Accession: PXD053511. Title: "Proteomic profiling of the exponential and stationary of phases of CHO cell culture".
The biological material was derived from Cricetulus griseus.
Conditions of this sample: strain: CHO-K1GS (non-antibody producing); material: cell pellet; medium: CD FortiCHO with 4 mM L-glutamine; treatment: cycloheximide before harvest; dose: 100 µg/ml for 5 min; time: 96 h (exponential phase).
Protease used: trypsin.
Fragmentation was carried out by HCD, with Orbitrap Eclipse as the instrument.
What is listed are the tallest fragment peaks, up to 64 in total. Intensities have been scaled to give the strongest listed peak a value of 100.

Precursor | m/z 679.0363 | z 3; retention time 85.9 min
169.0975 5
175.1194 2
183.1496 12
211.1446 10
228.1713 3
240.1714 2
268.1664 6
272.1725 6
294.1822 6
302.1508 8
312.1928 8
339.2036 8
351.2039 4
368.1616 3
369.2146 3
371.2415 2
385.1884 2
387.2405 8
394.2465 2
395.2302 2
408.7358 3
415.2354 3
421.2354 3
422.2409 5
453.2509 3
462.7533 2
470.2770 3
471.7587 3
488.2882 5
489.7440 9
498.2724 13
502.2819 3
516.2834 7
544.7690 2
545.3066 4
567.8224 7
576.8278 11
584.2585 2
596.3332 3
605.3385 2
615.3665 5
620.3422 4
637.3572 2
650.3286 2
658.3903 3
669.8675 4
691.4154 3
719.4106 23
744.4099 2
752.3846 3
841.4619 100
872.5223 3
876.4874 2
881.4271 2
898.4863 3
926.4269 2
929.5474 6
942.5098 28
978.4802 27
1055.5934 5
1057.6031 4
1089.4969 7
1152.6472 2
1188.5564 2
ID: TPVPPAGVPLQPEDLEFTK
Probability: 90%
Also possible: none
PTMs: none | Monoisotopic mass: 2034.0674 Da | Share of listed intensity explained: 26% | Backbone bonds with an ion: 8 of 18 | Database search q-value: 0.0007 | Protein's organism: Cricetulus griseus | Neutral mass: 2034.087 Da
Assigned peaks:
169.0975 5 none
175.1194 2 none
183.1496 12 none
211.1446 10 none
228.1713 3 none
240.1714 2 none
268.1664 6 none
272.1725 6 none
294.1822 6 internal PVP
302.1508 8 none
312.1928 8 none
339.2036 8 internal PLQ
351.2039 4 none
368.1616 3 none
369.2146 3 none
371.2415 2 none
385.1884 2 none
387.2405 8 none
394.2465 2 none
395.2302 2 b4
408.7358 3 none
415.2354 3 none
421.2354 3 none
422.2409 5 internal PPAGV
453.2509 3 none
462.7533 2 none
470.2770 3 none
471.7587 3 none
488.2882 5 none
489.7440 9 y8++
498.2724 13 none
502.2819 3 none
516.2834 7 none
544.7690 2 y9-H2O++
545.3066 4 b6-H2O
567.8224 7 none
576.8278 11 none
584.2585 2 internal PEDLE
596.3332 3 none
605.3385 2 none
615.3665 5 none
620.3422 4 b7
637.3572 2 y5
650.3286 2 y11-NH3++
658.3903 3 none
669.8675 4 none
691.4154 3 a8
719.4106 23 b8
744.4099 2 none
752.3846 3 y6
841.4619 100 none
872.5223 3 none
876.4874 2 none
881.4271 2 y7
898.4863 3 none
926.4269 2 none
929.5474 6 b10
942.5098 28 none
978.4802 27 y8
1055.5934 5 none
1057.6031 4 b11
1089.4969 7 none
1152.6472 2 none
1188.5564 2 none